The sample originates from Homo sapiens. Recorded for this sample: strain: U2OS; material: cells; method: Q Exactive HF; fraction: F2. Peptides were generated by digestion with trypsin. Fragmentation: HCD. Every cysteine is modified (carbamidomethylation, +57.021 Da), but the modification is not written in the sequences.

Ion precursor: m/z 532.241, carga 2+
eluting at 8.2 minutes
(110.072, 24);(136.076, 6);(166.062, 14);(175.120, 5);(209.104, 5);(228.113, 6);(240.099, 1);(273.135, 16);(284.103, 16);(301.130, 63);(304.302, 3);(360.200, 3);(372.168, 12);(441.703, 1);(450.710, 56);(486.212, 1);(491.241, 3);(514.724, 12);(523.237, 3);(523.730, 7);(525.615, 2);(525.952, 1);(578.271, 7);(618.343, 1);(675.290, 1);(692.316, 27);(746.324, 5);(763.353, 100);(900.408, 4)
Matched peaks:
175.120  y1
360.200  y3
491.241  y4
578.271  y5
692.316  y6
763.353  y7
900.408  y8
450.710  y8(2+)
301.130  b2
372.168  b3
486.212  b4
675.290  y6-NH3
746.324  y7-NH3
441.703  y8-H2O(2+)
273.135  a2
523.237  precursor-H2O(2+)
523.730  precursor-NH3(2+)
209.104  internal HA
110.072  imm(H)
136.076  imm(Y)
Suggested sequence: YHANSMGQR
Certainty: 0.99
Share of listed intensity explained: 86%
Bond coverage: 7 of 8
Protein: Homeobox-containing protein 1 (HMBOX1, Q6NT76)
Protein positions: 137-145
Organism: Homo sapiens